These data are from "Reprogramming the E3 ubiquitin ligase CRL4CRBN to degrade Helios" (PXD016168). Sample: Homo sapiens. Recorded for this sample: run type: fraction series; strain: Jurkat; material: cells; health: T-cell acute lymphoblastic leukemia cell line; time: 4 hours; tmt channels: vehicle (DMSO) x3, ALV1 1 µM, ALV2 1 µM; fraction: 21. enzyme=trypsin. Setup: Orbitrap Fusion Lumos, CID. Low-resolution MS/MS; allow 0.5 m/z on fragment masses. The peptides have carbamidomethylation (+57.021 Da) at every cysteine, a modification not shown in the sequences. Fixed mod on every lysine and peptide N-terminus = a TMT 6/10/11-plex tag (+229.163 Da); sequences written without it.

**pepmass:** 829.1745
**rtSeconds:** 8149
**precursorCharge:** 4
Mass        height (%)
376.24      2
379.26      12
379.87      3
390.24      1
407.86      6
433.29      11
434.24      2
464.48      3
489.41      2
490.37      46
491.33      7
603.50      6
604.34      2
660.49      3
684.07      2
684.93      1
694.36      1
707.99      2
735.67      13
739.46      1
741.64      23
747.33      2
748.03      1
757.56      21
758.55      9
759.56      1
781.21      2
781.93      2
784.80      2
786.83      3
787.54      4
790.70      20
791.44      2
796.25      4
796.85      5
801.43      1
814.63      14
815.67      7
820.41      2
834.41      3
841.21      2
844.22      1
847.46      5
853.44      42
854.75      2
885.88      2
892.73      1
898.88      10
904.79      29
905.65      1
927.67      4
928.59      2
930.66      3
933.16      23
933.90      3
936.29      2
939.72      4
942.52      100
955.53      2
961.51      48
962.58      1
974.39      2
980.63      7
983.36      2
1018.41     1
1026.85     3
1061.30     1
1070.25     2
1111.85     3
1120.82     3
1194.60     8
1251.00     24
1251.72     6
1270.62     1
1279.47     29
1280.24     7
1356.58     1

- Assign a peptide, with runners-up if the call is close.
  TFSEGTHFTESHSSLSSSTFLGPGLGGK, probability 99%

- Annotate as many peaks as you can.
  y2: 433.29
y3: 490.37
y4: 603.50
y5: 660.49
y6: 757.56
y6 2+: 379.26
y7: 814.63
y7 2+: 407.86
y8: 927.67
y8 2+: 464.48
b15 2+: 939.72
b19 2+: 1120.82
b21 2+: 1251.00
b22 2+: 1279.47
b22 3+: 853.44
b24 3+: 904.79
b25 3+: 942.52
b19-H2O 3+: 741.64
b20-H2O 3+: 790.70
b26 3+ or a7: 961.51
y2 M+1: 434.24
y3 M+1: 491.33
y4 M+1: 604.34
y6 M+1: 758.55
y7 M+1: 815.67
y8 M+1: 928.59

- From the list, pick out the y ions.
  y2, y3, y4, y5, y6, y7 and y8.

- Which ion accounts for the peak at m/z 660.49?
  mz=660.49; ion=y5; description=the last 5 residues (GLGGK), charge 1+

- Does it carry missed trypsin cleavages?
  None were missed.